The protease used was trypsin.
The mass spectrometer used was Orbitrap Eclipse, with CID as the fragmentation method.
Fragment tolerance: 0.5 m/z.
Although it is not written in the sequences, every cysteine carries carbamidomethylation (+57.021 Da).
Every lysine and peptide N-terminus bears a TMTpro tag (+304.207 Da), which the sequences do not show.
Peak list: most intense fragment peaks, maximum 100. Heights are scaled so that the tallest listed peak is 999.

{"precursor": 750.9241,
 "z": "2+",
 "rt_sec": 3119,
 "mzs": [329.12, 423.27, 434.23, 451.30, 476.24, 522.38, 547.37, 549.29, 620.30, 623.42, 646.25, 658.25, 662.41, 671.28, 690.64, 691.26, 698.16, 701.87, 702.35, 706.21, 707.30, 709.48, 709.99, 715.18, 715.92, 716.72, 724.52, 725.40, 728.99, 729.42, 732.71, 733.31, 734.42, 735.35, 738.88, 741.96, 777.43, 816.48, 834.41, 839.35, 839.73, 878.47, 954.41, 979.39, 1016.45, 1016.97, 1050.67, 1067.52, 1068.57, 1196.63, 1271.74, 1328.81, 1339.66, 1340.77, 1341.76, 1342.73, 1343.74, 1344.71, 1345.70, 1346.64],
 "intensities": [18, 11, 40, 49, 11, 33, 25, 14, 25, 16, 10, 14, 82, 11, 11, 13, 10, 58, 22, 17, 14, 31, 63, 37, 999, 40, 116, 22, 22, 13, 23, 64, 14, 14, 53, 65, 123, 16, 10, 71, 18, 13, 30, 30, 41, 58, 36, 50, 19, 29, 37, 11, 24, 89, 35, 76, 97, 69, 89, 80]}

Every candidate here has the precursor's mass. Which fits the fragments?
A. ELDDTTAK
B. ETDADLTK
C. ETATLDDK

A, that is, ELDDTTAK. b and y ions with a match: 14 for A, 4 for B and 5 for C.

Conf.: 99%
Peak labels: y1 = 451.30; y2 = 522.38; b2 = 547.37; y3 = 623.42; b3 = 662.41; y4 = 724.52; y4 iso1 = 725.40; precursor-18^2 = 741.96; b4 = 777.43; y5 = 839.35; b5 = 878.47; y6 = 954.41; b6 = 979.39; y7 = 1067.52; y7 iso1 = 1068.57